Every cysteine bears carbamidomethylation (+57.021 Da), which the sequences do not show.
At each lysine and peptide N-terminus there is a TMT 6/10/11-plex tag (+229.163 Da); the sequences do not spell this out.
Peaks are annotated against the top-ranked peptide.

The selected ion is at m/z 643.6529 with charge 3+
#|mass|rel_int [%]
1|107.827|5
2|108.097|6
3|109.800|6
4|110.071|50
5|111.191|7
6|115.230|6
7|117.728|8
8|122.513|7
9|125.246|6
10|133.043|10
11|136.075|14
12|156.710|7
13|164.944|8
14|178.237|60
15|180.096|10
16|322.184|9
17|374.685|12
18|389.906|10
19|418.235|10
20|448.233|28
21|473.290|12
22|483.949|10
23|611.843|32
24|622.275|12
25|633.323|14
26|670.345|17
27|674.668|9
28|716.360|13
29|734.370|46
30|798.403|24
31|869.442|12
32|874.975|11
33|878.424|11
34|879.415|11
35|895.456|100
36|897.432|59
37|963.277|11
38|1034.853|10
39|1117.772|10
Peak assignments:
670.345 y5
798.403 y7 +GA
895.456 y8 +P
448.233 y8++
473.290 b3 +GSV
633.323 b4 +C
734.370 b5 +T
897.432 b6 +Y
878.424 y8-NH3
716.360 b5-H2O
879.415 b6-H2O
869.442 a6
622.275 internal PGAVHC
110.071 imm(H)
133.043 imm(C(cam))
136.075 imm(Y)
Candidate peptides:
* GSVCTYHPGAVHCVR (prob. 0.99)
Intensity explained: 62% | From protein: Sushi domain containing 2 (SUSD2, A0ABI7ZJR8) | Location: 339-353 | Organism: Felis catus

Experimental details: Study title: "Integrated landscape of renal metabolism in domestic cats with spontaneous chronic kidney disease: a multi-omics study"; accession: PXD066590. The specimen is from Felis catus. Sample details: material: kidney medulla. The peptides result from digestion with trypsin. For these measurements the instrument was Orbitrap Fusion Lumos.